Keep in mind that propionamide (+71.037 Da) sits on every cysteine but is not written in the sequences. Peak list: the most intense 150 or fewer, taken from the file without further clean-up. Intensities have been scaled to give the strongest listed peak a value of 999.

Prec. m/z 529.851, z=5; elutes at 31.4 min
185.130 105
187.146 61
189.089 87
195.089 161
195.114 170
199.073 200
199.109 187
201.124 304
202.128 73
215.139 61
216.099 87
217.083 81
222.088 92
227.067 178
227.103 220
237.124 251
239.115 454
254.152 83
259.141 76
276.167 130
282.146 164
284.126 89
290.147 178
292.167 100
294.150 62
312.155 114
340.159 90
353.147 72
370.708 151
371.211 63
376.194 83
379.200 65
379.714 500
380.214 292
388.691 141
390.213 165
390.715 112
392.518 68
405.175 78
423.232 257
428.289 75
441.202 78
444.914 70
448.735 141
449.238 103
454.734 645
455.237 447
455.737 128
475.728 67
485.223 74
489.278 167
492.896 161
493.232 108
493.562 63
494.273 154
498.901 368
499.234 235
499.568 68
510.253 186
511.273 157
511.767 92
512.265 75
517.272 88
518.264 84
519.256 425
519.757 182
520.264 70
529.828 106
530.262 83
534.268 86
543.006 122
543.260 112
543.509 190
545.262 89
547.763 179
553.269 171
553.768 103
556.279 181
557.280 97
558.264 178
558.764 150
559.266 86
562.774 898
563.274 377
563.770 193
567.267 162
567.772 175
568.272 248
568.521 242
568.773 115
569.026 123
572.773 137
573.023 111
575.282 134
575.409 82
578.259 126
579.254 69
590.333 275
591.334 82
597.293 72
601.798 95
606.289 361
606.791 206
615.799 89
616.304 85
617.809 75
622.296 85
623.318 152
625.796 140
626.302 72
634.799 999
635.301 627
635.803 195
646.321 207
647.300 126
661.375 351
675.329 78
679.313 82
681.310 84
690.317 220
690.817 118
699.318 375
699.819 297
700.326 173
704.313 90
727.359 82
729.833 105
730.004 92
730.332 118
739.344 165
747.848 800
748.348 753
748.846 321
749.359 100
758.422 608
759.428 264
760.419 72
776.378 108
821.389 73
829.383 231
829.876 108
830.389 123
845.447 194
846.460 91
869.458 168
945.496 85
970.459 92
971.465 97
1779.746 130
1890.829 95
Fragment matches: 187.146: internal IT-CO, 199.109: internal PE-CO, 215.139: internal IT, 217.083: a2, 227.067: b2-H2O, 227.103: internal PE, 239.115: internal TH, 259.141: y2-NH3, 276.167: y2, 284.126: internal PEG, 292.167: internal YK, 340.159: b6-H2O++, 390.213: y6++, 390.715: y6++ 13C, 423.232: y3, 441.202: b4-H2O, 454.734: y7++, 455.237: y7++ 13C, 455.737: y7++ 13C2, 494.273: y4, 498.901: y13+++, 499.234: y13+++ 13C, 499.568: y13+++ 13C2, 510.253: y8-H2O++, 518.264: internal KYPE, 519.256: y8++, 519.757: y8++ 13C, 556.279: internal TYKY, 557.280: internal TYKY 13C, 562.774: y9++, 563.274: y9++ 13C, 563.770: y9++ 13C2, 567.267: b9-H2O++, 567.772: b9-H2O++ 13C, 578.259: b5-H2O, 606.289: y10++, 606.791: y10++ 13C, 615.799: b10-H2O++, 616.304: b10-H2O++ 13C, 623.318: y5, 625.796: y11-H2O++, 626.302: y11-H2O++ 13C, 634.799: y11++, 635.301: y11++ 13C, 635.803: y11++ 13C2, 679.313: b6-H2O, 690.317: y12-H2O++, 690.817: y12-H2O++ 13C, 699.318: y12++, 699.819: y12++ 13C, 700.326: y12++ 13C2, 747.848: y13++, 748.348: y13++ 13C, 748.846: y13++ 13C2, 829.383: y14++, 970.459: b8-H2O, 971.465: b8-H2O 13C
Proposed peptide: EDITHTYKYPEGSSEEREAFTR
Chance of being right: 0.99
Modified residues: none
Theoretical neutral mass: 2644.2041 Da
Share of listed intensity explained: 53%
Backbone bonds with an ion: 13 of 21
Protein: Protein-glutamine gamma-glutamyltransferase 2 (TGM2, P21980)
Location: 437-458
Taxon: Homo sapiens
Neutral mass: 2644.219 Da

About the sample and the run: Biological source: Homo sapiens. Sample conditions: material: primary hepatic stellate cells; treatment: recombinant His-tagged TSG-6; time: 2 h; extract: anti-His tag co-immunoprecipitation. The digesting enzyme was trypsin. The peptide ions were fragmented by HCD; the mass spectrometer was Orbitrap Fusion.